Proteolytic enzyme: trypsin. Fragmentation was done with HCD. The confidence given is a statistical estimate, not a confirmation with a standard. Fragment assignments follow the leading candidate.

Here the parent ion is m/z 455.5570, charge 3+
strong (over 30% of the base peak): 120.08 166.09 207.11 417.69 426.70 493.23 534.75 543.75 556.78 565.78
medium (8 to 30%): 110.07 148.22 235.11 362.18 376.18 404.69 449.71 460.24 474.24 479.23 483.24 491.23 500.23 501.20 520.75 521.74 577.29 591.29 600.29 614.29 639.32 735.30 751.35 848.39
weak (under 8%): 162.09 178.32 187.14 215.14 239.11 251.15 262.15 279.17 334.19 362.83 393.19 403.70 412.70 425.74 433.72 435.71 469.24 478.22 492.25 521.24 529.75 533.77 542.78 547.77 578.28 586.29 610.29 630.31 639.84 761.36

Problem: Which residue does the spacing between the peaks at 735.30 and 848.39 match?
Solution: The difference is 113.09, which corresponds to leucine or isoleucine (L/I), residue mass 113.08.

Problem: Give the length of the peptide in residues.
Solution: The peptide has 11 residues.

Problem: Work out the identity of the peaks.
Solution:
207.11  a2
120.08  imm F
534.75  b9-H2O++
565.78  y9++
543.75  b9++
166.09  y1
493.23  b8++
556.78  y9-H2O++
848.39  b7
110.07  imm H
735.30  b6
639.32  y10++
501.20  int(NRDD)
591.29  b10-H2O++
600.29  b10++
235.11  b2
187.14  int(TL-CO)
215.14  int(TL)
239.11  int(HT)
630.31  y10-H2O++
279.17  y2
251.15  int(LH)

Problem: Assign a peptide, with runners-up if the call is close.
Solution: SFNRDDLHTLF
Confidence: 99%

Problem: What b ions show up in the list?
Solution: b2, b6, b7, b8, b9 and b10.

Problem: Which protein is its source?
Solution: Pyrimidine-specific carbamoyl phosphate synthase-aspartate carbamoyl transferase (Rt10032_c01g0469, A0A511K7X6, Rhodotorula toruloides), residues 2013 to 2023 (other genes whose proteins hold it: 3).

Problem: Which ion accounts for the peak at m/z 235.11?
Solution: At m/z 235.11: b2, corresponding to the first 2 residues (SF), charge 1+.

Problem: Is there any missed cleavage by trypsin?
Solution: 1, located after R4.